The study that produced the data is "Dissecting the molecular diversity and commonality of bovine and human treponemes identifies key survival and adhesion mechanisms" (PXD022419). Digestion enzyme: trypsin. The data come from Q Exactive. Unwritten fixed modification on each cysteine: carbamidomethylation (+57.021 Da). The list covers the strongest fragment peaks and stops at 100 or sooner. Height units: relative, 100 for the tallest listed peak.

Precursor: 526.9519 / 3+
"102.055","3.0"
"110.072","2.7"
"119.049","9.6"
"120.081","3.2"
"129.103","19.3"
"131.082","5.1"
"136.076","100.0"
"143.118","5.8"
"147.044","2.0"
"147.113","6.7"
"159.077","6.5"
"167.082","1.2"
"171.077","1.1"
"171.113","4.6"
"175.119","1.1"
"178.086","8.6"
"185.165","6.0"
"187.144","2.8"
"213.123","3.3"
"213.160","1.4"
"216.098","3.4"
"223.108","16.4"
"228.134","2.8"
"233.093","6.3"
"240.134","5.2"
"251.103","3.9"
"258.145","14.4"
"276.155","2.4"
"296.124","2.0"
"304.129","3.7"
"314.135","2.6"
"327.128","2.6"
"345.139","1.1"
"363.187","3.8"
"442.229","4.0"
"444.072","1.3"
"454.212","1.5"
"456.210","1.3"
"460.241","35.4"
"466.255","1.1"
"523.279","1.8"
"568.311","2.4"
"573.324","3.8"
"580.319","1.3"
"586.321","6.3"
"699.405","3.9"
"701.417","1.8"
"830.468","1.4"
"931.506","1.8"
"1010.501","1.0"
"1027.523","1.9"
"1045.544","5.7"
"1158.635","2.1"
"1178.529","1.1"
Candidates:
1. YSAVINTEKIPSEK: 0.99
Molecular formula: C70H115N17O24
Theoretical neutral mass: 1577.8301 Da
Matched intensity: 82%
Cleavages seen: 11 of 13
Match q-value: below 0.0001
Precursor neutral mass: 1577.834 Da
Residues whose order the peaks leave open: Y1-S2, A3-V4
Peak assignments: 147.113 = y1; 276.155 = y2; 363.187 = y3; 460.241 = y4; 573.324 = y5; 701.417 = y6; 830.468 = y7; 931.506 = y8; 466.255 = y8++; 1045.544 = y9; 523.279 = y9++; 1158.635 = y10; 251.103 = b2; 129.103 = y1-H2O; 258.145 = y2-H2O; 442.229 = y4-H2O; 233.093 = b2-H2O; 304.129 = b3-H2O; 223.108 = a2; 131.082 = internal-SA-CO; 143.118 = internal-AV-CO; 159.077 = internal-SA; 171.113 = internal-AV; 185.165 = internal-VI-CO; 213.160 = internal-VI; 216.098 = internal-NT; 228.134 = internal-IN; 296.124 = internal-PSE-H2O; 314.135 = internal-PSE; 327.128 = internal-NTE-H2O; 345.139 = internal-NTE; 102.055 = Imm-E; 136.076 = Imm-Y